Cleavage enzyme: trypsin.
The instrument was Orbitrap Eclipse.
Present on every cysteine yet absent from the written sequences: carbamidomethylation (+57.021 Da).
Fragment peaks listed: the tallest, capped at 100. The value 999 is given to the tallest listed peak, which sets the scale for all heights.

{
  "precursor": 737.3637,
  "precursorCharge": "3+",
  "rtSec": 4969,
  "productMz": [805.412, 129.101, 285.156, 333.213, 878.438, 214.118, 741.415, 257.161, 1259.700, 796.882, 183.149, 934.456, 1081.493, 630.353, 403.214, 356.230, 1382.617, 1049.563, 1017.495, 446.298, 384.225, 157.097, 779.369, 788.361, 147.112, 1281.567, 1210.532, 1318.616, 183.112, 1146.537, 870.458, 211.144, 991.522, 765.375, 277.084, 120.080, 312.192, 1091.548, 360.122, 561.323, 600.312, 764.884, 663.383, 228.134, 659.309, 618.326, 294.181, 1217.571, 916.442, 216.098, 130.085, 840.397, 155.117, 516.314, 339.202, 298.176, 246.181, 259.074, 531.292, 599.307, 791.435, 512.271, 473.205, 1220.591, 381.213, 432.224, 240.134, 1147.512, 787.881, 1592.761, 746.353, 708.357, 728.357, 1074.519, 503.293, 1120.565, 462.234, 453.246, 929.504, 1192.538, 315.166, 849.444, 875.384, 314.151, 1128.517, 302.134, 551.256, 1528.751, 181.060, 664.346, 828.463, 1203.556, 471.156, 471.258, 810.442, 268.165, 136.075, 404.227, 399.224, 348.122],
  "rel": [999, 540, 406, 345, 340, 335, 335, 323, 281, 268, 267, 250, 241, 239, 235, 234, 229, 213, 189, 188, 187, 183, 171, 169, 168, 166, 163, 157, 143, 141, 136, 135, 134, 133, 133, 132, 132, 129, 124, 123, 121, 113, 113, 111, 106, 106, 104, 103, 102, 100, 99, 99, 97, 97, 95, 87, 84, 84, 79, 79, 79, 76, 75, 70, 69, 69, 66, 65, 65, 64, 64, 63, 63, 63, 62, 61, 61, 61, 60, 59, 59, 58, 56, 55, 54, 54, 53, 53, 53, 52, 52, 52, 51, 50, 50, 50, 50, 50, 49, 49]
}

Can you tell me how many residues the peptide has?
21 residues.

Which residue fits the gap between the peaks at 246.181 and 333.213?
The spacing comes out at 87.032. That corresponds to serine (S), residue mass 87.032.

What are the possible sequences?
GVGAVFSPITAEM[+15.9949]EPM[+15.9949]DISVK
Reliability: very high, 99%

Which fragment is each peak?
147.11	y(1)
246.18	y(2)
333.21	y(3)
446.30	y(4)
561.32	y(5)
708.36	y(6)
805.41	y(7)
403.21	y(7) 2+
934.46	y(8)
1081.49	y(9)
1210.53	y(10)
1281.57	y(11)
1382.62	y(12)
1592.76	y(14)
796.88	y(14) 2+
840.40	y(15) 2+
157.10	b(2)
214.12	b(3)
285.16	b(4)
384.23	b(5)
531.29	b(6)
618.33	b(7)
828.46	b(9)
929.50	b(10)
130.09	y(1)-NH3
741.42	y(7)-CH4SO
870.46	y(8)-CH4SO
916.44	y(8)-H2O
1017.50	y(9)-CH4SO
1146.54	y(10)-CH4SO
1192.54	y(10)-H2O
1217.57	y(11)-CH4SO
1318.62	y(12)-CH4SO
1528.75	y(14)-CH4SO
764.88	y(14)-CH4SO 2+
787.88	y(14)-H2O 2+
788.36	y(14)-NH3 2+
600.31	b(7)-H2O
810.44	b(9)-H2O
129.10	a(2)
257.16	a(4)
356.23	a(5)
183.15	internal-PI-CO
211.14	internal-PI
228.13	internal-VGA
259.07	internal-EM[+15.9949]-H2O
277.08	internal-EM[+15.9949]
294.18	internal-PIT-H2O
298.18	internal-SPI
302.13	internal-TAE
312.19	internal-PIT
348.12	internal-AEM[+15.9949]
360.12	internal-PM[+15.9949]D
399.22	internal-SPIT
473.21	internal-PM[+15.9949]DI
512.27	internal-PITAE
659.31	internal-PITAEM[+15.9949]
120.08	immonium F